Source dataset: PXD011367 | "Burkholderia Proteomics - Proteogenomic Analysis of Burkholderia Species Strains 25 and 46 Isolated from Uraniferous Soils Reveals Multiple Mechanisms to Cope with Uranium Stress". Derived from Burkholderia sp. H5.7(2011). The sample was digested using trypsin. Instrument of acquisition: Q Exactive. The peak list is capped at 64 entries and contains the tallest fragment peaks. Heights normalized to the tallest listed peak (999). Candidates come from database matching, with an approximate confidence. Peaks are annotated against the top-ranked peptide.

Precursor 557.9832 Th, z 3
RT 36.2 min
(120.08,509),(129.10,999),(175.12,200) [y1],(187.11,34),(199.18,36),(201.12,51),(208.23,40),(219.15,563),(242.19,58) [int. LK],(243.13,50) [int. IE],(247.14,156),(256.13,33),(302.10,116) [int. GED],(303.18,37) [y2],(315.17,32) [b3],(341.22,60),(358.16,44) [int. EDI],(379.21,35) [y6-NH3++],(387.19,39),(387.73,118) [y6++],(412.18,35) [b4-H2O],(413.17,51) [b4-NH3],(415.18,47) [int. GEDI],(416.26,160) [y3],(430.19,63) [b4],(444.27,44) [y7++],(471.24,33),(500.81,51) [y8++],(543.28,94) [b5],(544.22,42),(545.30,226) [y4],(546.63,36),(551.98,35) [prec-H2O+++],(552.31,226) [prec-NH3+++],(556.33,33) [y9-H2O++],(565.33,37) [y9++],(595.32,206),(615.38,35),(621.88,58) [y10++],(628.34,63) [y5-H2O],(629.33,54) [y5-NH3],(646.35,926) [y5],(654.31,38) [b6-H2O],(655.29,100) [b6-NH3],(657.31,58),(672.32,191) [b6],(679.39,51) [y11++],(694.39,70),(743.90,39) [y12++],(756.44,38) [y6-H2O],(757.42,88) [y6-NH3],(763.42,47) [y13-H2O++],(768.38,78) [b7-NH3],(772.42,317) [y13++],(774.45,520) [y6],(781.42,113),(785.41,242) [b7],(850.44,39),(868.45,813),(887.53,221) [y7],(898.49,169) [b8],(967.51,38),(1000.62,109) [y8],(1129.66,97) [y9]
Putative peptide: KGEDIELLKTELQR
Confidence: very high, 99%
Modifications: none; Elemental formula: C72H126N20O25; Theoretical neutral mass: 1670.9203 Da; Error: +4.5 ppm; Share of listed intensity explained: 57%; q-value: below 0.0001; Protein match: Small ribosomal subunit protein uS3 (rpsC, A0A106DIP4); Residues: 80-93; Neutral mass: 1670.928 Da; Order not fixed by the main ion series: none
Another precursor seems to contribute: FVSSVSSFVR/2 at m/z 557.80, with b2 247.14, y5 595.32, y6 694.39, y7 781.42, y8 868.45